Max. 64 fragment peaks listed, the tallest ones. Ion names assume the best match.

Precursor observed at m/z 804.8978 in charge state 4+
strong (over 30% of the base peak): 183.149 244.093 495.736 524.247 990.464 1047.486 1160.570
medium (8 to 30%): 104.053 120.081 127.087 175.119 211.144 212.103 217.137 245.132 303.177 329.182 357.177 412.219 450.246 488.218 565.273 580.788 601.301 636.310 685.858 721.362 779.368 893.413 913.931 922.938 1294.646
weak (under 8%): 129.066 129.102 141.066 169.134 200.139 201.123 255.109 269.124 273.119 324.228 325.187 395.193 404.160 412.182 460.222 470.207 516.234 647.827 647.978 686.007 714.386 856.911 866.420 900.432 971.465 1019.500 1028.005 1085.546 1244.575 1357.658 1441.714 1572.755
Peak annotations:
175.119 → y1 +R
303.177 → y3 +GA
450.246 → y4 +F
565.273 → y5 +D
636.310 → y6 +A
129.066 → b2 +AG
244.093 → b3 +D
357.177 → b4 +L
488.218 → b5 +M
601.301 → b6 +I
714.386 → b7 +I
1294.646 → b12
647.827 → b12^2
1441.714 → b13 +F
721.362 → b13^2
1572.755 → b14 +M
922.938 → b17^2 +GTN
971.465 → b18^2 +P
1028.005 → b19^2 +L
516.234 → y10-H2O^2
470.207 → b5-H2O
856.911 → b16-H2O^2
913.931 → b17-H2O^2
1019.500 → b19-NH3^2
1160.570 → b22-H2O^2
329.182 → a4
460.222 → a5
183.149 → PL-CO internal
211.144 → PL internal
212.103 → NP internal
217.137 → LM-CO internal
245.132 → LM internal
255.109 → GTN-H2O internal
273.119 → GTN internal
324.228 → PLI internal
325.187 → NPL internal
404.160 → MGTN internal
104.053 → immonium M
120.081 → immonium F
Match: AGDLMIITDHINFMGTNPLIGP[+15.9949]NEADFGAR (0.55); alternatively AGDLMIITDHINFM[+15.9949]GTNPLIGPNEADFGAR (0.40)
The fragments leave the site open.
Neutral mass: 3215.562 Da

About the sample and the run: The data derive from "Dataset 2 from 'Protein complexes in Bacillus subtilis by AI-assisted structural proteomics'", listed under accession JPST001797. The sample was sourced from Bacillus subtilis subsp. subtilis str. 168. Experimental condition: strain: 168; material: cell debris (insoluble fraction); treatment: in-cell crosslinking with DSSO; fraction: SCX 1, SEC 6. Digested with trypsin. The mass spectrometer used for acquisition was Q Exactive HF.